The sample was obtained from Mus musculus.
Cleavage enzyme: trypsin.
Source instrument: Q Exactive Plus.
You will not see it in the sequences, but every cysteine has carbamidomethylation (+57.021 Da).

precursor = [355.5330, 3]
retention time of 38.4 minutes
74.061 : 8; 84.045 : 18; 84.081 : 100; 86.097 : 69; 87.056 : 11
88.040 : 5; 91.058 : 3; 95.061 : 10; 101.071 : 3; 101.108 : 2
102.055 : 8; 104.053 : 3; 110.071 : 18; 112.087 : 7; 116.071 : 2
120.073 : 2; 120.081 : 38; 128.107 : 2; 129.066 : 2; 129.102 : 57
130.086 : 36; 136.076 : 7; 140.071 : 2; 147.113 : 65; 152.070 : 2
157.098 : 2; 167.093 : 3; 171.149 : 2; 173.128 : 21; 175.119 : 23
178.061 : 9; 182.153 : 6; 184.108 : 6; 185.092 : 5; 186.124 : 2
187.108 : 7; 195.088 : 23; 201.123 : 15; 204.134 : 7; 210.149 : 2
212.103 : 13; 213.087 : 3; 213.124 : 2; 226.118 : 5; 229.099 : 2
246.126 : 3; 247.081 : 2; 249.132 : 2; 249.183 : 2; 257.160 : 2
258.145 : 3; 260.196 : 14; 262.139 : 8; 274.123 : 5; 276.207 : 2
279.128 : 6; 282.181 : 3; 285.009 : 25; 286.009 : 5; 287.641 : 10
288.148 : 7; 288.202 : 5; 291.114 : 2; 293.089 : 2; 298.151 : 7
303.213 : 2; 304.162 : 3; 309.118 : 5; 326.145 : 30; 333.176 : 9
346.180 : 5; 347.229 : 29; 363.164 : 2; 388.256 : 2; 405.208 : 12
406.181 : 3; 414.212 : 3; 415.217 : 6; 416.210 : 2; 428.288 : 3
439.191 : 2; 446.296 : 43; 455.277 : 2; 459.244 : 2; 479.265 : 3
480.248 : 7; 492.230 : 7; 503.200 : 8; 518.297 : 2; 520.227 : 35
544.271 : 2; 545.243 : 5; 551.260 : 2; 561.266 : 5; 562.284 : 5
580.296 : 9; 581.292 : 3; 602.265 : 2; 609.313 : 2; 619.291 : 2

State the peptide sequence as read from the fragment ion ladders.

For precursor m/z 355.5330 and charge 3+: neutral mass 1063.577 Da.

y series read C-terminus first; origin at water plus a proton (19.018):
y1 147.113: +128.095 = K
y2 260.196: +113.083 = L/I
y3 347.229: +87.033 = S
y4 446.296: +99.067 = V
Subtracting the last y ion from MH+: 618.29 = an open gap

Stepping through the b ions from the N-terminus, beginning from a proton (1.007):
b2 195.088: +194.081 = a mass that would fit G + H
b4 406.181: +211.093 = a mass that would fit N + P
b5 520.227: +114.046 = N
b6 619.291: +99.064 = V

Combined: (194.081 Da)(211.093 Da)NVVSLK. These steps give only the mass of each gap. L stands for leucine or isoleucine, which have the same mass.

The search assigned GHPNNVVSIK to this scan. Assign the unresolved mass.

- GH: calculated 194.080, observed 194.081
- PN: calculated 211.096, observed 211.093
Its calculated mass is 1063.577 Da, and the precursor gives 1063.577.

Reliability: confident
Peak annotations: [(74.061, "y1(2+)"), (84.081, "immonium K-NH3"), (86.097, "immonium L/I"), (87.056, "immonium N"), (101.108, "immonium K"), (110.071, "immonium H"), (129.102, "y1-H2O"), (130.086, "y1-NH3"), (147.113, "y1"), (167.093, "a2"), (195.088, "b2"), (260.196, "y2"), (326.145, "PNN internal"), (347.229, "y3"), (406.181, "b4"), (428.288, "y4-H2O"), (446.296, "y4"), (492.230, "a5"), (503.200, "b5-NH3"), (520.227, "b5"), (602.265, "b6-NH3"), (619.291, "b6")]